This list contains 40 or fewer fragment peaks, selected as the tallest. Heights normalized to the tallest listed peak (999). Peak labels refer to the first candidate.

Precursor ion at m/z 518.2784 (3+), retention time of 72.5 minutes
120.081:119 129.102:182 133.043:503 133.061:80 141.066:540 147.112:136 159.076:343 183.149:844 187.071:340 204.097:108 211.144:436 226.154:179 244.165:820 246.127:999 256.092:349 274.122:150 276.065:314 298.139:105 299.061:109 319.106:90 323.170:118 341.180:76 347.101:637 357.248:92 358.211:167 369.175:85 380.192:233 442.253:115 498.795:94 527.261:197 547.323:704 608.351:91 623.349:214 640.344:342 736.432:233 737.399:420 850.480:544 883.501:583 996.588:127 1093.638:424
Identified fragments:
ion	m/z
imm. F	120.081
y1-H2O	129.102
imm. C(cam)	133.043
y1	147.112
a2	159.076
int IP-CO	183.149
b2	187.071
int IP	211.144
y2-H2O	226.154
y2	244.165
int C(cam)I-CO	246.127
int C(cam)I	274.122
int DC(cam)	276.065
a3	319.106
b3	347.101
y3	357.248
int PIF	358.211
int LHE	380.192
y7 2+	442.253
y8 2+	498.795
int FLHE	527.261
y9 2+	547.323
int PIFLH	608.351
y5	623.349
y6	736.432
int PIFLHE	737.399
y7	883.501
y8	996.588
y9	1093.638
Assignment: ADC(cam)IPIFLHEIPK
Assignment confidence: 0.99
Elemental formula: C72H113N17O19S; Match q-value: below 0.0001; Protein match: Acetyl-CoA hydrolase (A0A7M7QU47); Protein's organism: Nasonia vitripennis; Observed mass: 1551.813 Da; Stretches of unproven order: A1-D2, H9-E10

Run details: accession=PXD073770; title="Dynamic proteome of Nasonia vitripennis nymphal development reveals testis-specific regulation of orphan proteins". Organism: Nasonia vitripennis. Proteins were subjected to digestion with trypsin. Instrument for these spectra: Q Exactive HF.